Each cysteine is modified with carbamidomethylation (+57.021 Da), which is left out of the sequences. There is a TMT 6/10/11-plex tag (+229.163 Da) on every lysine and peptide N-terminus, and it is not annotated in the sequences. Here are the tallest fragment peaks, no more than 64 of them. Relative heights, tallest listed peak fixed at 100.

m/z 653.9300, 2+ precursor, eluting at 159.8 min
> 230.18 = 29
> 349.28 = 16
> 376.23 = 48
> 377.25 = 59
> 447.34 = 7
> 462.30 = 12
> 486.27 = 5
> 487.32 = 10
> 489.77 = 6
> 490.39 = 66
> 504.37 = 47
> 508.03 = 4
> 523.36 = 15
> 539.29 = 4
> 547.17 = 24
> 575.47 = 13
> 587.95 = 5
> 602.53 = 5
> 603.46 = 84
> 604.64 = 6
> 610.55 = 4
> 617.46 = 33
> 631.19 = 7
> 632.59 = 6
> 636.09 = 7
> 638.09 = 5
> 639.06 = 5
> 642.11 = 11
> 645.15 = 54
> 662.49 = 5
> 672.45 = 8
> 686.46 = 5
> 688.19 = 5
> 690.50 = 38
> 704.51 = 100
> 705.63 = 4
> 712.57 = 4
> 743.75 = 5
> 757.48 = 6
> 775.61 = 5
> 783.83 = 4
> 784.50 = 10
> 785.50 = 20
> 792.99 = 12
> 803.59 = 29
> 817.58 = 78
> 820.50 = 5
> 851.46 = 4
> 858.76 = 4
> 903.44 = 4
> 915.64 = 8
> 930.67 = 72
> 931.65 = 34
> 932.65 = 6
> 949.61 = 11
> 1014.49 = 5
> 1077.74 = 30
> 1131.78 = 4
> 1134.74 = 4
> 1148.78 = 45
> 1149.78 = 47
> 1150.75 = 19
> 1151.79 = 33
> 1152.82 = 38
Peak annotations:
* 376.23 = y1 +K
* 504.37 = y2 +Q
* 617.46 = y3 +L
* 704.51 = y4 +S
* 817.58 = y5 +L
* 930.67 = y6 +L
* 377.25 = b1 +F
* 490.39 = b2 +L
* 603.46 = b3 +L
* 690.50 = b4 +S
* 803.59 = b5 +L
* 487.32 = y2-NH3
* 686.46 = y4-H2O
* 672.45 = b4-H2O
* 785.50 = b5-H2O
* 349.28 = a1
* 462.30 = a2
* 575.47 = a3
* 662.49 = a4
* 775.61 = a5
* 645.15 = p-H2O²⁺
* 604.64 = b3 13C
* 705.63 = y4 13C
First choice: FLLSLQK
Reliability: almost certain
PTMs: only the fixed ones
Theoretical neutral mass: 1305.8426 Da
Share of listed intensity explained: 62%
Bonds covered: 6 of 6
Protein: Histone-lysine N-methyltransferase SETD2 (SETD2, Q9BYW2)
Protein positions: 1356-1362
Species: Homo sapiens
Measured neutral mass: 1305.845 Da
Order not shown by the fragments: none

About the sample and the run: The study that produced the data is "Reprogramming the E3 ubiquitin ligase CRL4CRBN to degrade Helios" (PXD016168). Species: Homo sapiens. Conditions of this sample: run type: fraction series; strain: Jurkat; material: cells; health: T-cell acute lymphoblastic leukemia cell line; time: 4 hours; tmt channels: vehicle (DMSO) x3, ALV1 1 µM, ALV2 1 µM; fraction: 8. enzyme=trypsin. Peptides were fragmented with CID and the spectra were recorded on Orbitrap Fusion Lumos. Expect fragment mass errors of up to 0.5 m/z.